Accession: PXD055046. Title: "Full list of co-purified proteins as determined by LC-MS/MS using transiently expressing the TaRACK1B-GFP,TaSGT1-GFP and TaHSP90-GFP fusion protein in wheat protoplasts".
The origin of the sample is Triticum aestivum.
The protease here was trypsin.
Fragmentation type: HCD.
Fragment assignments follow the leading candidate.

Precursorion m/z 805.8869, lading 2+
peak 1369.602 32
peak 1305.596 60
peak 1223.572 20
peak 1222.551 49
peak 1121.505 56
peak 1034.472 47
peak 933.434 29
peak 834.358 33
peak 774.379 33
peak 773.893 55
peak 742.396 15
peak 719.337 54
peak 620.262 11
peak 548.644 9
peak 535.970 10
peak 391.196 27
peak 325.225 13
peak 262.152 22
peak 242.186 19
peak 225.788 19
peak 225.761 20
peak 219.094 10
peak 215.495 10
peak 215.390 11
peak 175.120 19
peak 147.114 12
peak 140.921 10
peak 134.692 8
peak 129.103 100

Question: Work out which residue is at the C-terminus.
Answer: Arginine, R.

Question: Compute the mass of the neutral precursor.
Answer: The value is 1609.759 Da, the product of (m/z − 1.00728) and 2.

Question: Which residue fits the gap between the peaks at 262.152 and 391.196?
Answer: Observed difference: 129.044. Matching residue: glutamate (E). Residue mass: 129.043.

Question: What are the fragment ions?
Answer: y1 at 175.120 | y2 at 262.152 | y3 at 391.196 | y5 at 620.262 | y6 at 719.337 | y7 at 834.358 | y8 at 933.434 | y9 at 1034.472 | y10 at 1121.505 | y11 at 1222.551 | y12 at 1369.602 | b2 at 242.186 | y12-CH4SO at 1305.596 | b3-CH4SO at 325.225 | p-CH4SO(2+) at 773.893

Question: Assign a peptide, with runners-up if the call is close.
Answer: KIM(ox)TSTVDVNDESR
Certainty: 99%
Close rivals: none found

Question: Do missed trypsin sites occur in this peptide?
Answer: 1 altogether: after K1.